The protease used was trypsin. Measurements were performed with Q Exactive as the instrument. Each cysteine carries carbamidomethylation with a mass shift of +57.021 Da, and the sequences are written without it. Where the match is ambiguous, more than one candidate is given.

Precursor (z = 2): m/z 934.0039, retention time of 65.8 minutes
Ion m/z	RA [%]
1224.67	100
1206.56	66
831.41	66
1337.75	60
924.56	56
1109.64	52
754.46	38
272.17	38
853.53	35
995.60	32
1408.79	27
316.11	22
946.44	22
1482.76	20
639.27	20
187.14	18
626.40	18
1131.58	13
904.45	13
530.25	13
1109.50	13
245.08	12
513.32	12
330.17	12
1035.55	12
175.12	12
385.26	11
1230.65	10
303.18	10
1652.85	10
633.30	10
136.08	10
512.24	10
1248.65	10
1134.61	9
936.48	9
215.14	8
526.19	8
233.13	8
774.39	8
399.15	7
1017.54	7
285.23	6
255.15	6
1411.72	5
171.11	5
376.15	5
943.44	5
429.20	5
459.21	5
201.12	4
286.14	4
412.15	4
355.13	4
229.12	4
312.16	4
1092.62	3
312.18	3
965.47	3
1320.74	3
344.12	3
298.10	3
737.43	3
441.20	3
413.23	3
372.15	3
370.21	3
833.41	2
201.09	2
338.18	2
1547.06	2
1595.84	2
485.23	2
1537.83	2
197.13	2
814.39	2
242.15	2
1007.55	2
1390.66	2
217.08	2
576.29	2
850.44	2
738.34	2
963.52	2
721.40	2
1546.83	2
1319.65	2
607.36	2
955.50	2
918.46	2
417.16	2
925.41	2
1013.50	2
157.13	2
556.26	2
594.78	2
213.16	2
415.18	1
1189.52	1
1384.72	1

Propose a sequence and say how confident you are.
{"TLDEAIDNAAVQLQIPR": 0.99}

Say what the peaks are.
{"y1": 175.12, "a2": 187.14, "b2-H2O": 197.13, "EA internal": 201.09, "LD-CO internal": 201.12, "b2": 215.14, "DE-CO internal": 217.08, "LD internal": 229.12, "QL internal": 242.15, "DE internal": 245.08, "y2-NH3": 255.15, "y2": 272.17, "DEA-H2O internal": 298.10, "b3-H2O": 312.16, "DEA internal": 316.11, "b3": 330.17, "QLQ internal": 370.21, "DNAA internal": 372.15, "y3": 385.26, "LDEA internal": 429.20, "b4-H2O": 441.20, "b4": 459.21, "b5-H2O": 512.24, "y4": 513.32, "b5": 530.25, "y5": 626.40, "y6-NH3": 737.43, "y6": 754.46, "y7": 853.53, "y8": 924.56, "b9": 943.44, "y9": 995.60, "y10-NH3": 1092.62, "y10": 1109.64, "y11": 1224.67, "y12": 1337.75, "y13": 1408.79, "b14": 1482.76, "y14": 1537.83, "b15": 1595.84, "y15": 1652.85}
Another precursor seems to contribute: GIDIEGITHVVNYAIPYDGPTYTHR/3 at m/z 934.46, with b2 171.11, b3 286.14, y2 312.18, y3 413.23, y6 774.39, y7 831.41, b9 936.48, y8 946.44, b10 1035.55, y9 1109.50, b11 1134.61, y10 1206.56, b12 1248.65, y11 1319.65, b13 1411.72